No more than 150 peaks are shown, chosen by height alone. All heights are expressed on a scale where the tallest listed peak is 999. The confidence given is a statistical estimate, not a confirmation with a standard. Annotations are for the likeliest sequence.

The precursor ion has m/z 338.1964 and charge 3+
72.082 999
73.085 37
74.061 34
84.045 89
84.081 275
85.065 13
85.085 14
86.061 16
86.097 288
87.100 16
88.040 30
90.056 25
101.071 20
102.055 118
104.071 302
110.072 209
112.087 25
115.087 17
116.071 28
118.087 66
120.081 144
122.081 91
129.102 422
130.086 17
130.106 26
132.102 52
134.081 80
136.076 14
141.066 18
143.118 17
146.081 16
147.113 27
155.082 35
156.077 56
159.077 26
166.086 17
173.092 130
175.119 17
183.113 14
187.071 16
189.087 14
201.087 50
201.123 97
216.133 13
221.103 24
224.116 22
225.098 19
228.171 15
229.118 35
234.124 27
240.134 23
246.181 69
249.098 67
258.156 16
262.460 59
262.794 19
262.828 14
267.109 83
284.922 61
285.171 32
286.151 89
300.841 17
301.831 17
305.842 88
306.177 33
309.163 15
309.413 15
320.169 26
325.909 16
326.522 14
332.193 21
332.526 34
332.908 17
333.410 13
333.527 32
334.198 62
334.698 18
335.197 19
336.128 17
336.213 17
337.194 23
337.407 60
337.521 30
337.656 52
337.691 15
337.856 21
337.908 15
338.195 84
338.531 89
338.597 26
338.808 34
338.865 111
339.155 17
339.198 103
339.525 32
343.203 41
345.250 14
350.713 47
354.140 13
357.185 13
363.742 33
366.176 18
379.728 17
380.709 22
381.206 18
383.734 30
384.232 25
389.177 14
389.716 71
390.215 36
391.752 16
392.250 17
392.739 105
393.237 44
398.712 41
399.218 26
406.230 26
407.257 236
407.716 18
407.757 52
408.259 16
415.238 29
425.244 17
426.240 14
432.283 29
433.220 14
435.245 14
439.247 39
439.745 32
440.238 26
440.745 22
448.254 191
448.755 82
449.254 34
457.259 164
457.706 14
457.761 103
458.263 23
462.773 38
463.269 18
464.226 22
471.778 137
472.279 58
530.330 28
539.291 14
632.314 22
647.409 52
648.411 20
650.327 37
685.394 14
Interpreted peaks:
72.082: Imm-V
84.081: Imm-K-NH3
110.072: Imm-H
448.254: b(8)^2+
457.259: y(8)^2+
102.055: Imm-E
392.739: y(7)^2+
457.761: y(8)^2+ M+1
201.123: a(2)
84.045: Imm-E-H2O
448.755: b(8)^2+ M+1
246.181: y(2)
118.087: y(1)
647.409: y(6)
393.237: y(7)^2+ M+1
439.247: b(8)-H2O^2+
650.327: b(6)-H2O
73.085: Imm-V M+1
229.118: b(2)
332.526: parent-NH3^3+
449.254: b(8)^2+ M+2
439.745: b(8)-H2O^2+ M+1
383.734: y(7)-H2O^2+
432.283: y(4)
458.263: y(8)^2+ M+2
332.193: parent-H2O^3+
648.411: y(6) M+1
366.176: b(3)
336.128: internal EHS-H2O
228.171: y(2)-H2O
85.085: Imm-K-NH3 M+1
345.250: y(3)
354.140: internal EHS
First choice: VEHSKSVKV
ID confidence: 0.99
Modified residues: none | Formula: C44H77N13O14 | Bonds covered: 7 of 8 | Protein match: Ankyrin repeat domain-containing protein 10 (ANKRD10, Q9NXR5) | Protein positions: 394-402 | Organism: Homo sapiens | Order not fixed by the main ion series: S4-K5

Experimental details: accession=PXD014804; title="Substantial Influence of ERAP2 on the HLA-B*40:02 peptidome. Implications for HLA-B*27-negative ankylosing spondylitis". The sample was taken from Homo sapiens. Conditions of this sample: strain: HMy2.C1R transfected with HLA-B*40:02; material: B lymphoblastoid cells; extract: HLA class I-bound peptides (W6/32 immunoaffinity, acid elution). Protease: none. Spectra were recorded on Q Exactive using HCD fragmentation.